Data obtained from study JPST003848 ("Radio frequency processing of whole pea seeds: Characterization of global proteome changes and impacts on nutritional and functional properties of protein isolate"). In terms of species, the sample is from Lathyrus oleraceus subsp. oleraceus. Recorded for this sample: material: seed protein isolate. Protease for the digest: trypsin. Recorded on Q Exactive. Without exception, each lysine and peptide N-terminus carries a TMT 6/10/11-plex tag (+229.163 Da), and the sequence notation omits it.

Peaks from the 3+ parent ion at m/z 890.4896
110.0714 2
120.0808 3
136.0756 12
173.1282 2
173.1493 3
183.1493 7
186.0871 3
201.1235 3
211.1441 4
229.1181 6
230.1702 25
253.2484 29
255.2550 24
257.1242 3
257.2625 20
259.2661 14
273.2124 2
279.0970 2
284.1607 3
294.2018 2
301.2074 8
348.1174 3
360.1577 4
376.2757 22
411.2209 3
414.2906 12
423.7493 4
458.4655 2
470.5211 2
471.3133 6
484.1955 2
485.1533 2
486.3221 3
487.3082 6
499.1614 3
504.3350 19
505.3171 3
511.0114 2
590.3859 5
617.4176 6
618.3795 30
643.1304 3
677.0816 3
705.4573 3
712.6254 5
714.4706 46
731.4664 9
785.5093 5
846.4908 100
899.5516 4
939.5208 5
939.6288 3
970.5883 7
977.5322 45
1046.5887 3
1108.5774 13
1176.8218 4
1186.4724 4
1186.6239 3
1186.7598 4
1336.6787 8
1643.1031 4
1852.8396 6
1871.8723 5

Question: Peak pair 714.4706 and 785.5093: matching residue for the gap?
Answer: Taking the difference yields 71.0387, in agreement with alanine (A), residue mass 71.0371.

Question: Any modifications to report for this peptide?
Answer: No, none.

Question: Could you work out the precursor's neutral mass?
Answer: 2668.447 Da, which is the difference m/z − 1.00728 multiplied by 3.

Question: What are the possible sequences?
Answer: AIGFIDMMIDYSIANAPLQK (99%)

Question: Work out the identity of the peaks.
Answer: b6 at 846.49, y4 at 714.47, b7 at 977.53, b4 at 618.38, tag ion at 230.17, y1 at 376.28, y2 at 504.34, b8 at 1108.58, Imm-Y at 136.08, b2 at 414.29, b5 at 731.47, b10 at 1336.68, b1 at 301.21, PL-CO internal at 183.15, y7 at 970.59, ID internal at 229.12, y3 at 617.42, b3 at 471.31, y2-NH3 at 487.31, y5 at 785.51, a4 at 590.39, IDM internal at 360.16, y6 at 899.55, PL internal at 211.14, Imm-F at 120.08, ANA internal at 257.12, SI internal at 201.12, y2-H2O at 486.32, AN internal at 186.09, a1 at 273.21, SI-CO internal at 173.13, DY internal at 279.10

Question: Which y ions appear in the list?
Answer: y1, y2, y3, y4, y5, y6 and y7.